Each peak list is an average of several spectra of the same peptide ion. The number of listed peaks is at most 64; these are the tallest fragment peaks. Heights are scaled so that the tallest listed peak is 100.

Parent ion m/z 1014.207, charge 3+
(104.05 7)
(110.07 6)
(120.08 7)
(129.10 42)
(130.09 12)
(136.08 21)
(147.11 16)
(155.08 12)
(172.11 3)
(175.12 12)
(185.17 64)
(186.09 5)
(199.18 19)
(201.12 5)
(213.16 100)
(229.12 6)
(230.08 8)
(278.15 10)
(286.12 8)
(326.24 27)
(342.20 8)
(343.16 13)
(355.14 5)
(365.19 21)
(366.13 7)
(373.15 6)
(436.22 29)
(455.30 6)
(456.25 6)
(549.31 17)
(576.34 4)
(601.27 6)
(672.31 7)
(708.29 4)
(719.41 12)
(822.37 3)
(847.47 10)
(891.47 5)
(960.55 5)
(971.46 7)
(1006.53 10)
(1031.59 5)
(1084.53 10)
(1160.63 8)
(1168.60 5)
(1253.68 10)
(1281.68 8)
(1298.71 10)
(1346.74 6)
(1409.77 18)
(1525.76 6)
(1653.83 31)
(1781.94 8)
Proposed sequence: VLLLDNLSDYIKPGMSVEAIQGIIASMK + a sodium ion in place of a proton (+21.982 Da) (site open)
Confidence: secure
Protein: Pole-localizer protein TmaR (tmaR, P0A8M6)
Taxon: Escherichia coli
Fragment ions: immonium M 104.05, y1-H2O+ 129.10, y1-NH3+ 130.09, immonium Y 136.08, y1+ 147.11, int(PG) 155.08, a2+ 185.17, int(QG) 186.09, int(LS) 201.12, b2+ 213.16, int(VE) 229.12, y2+ 278.15, int(PGM) 286.12, b3+ 326.24, y3+ 365.19, int(SDY) 366.13, int(PGMS) 373.15, y4+ 436.22, y5+ 549.31, b5+ 576.34, int(PGMSVE) 601.27, y7+ 719.41, y8+ 847.47, b16++ 891.47, y9+ 960.55, y10+ 1031.59, y11+ 1160.63, a11+ 1253.68, b11+ 1281.68, y13+ 1346.74, b12+ 1409.77

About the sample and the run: Source organism: Escherichia coli. Peptide fragmentation: HCD.